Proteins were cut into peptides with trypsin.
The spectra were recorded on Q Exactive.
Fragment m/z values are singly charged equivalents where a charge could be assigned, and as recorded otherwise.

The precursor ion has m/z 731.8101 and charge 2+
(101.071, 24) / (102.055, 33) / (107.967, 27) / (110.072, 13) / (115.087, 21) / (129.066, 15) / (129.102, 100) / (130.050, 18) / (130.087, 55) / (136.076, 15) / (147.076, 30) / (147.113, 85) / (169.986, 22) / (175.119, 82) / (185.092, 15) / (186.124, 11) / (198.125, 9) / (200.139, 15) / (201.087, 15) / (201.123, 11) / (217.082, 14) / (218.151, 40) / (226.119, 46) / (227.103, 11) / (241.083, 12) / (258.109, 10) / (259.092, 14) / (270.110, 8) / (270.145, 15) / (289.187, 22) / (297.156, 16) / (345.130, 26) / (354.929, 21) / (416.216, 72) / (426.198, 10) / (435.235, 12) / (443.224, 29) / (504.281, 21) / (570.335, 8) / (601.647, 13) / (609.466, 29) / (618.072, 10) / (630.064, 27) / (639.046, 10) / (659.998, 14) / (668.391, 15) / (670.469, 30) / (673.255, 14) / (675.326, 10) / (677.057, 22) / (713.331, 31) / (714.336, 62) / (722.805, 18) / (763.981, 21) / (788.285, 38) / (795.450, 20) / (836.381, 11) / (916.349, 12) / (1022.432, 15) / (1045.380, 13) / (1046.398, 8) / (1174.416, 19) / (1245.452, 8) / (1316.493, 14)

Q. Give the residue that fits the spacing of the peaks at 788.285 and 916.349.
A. A gap of 128.064 fits glutamine (Q), residue mass 128.059.

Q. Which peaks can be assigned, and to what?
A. 147.113: y1, 218.151: y2, 289.187: y3, 675.326: y6, 673.255: b5, 788.285: b6, 916.349: b7, 1045.380: b8, 1174.416: b9, 1245.452: b10, 1316.493: b11, 129.102: y1-H2O, 130.087: y1-NH3, 200.139: y2-H2O, 201.123: y2-NH3, 722.805: p-H2O²⁺, 101.071: imm(Q), 102.055: imm(E)

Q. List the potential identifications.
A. (pyro)-QM(ox)REEDQEEAAK, probability 0.99

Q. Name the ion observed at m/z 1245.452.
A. Ion: b10. m/z: 1245.452. Corresponds to the first 10 residues (QMREEDQEEA), charge 1+.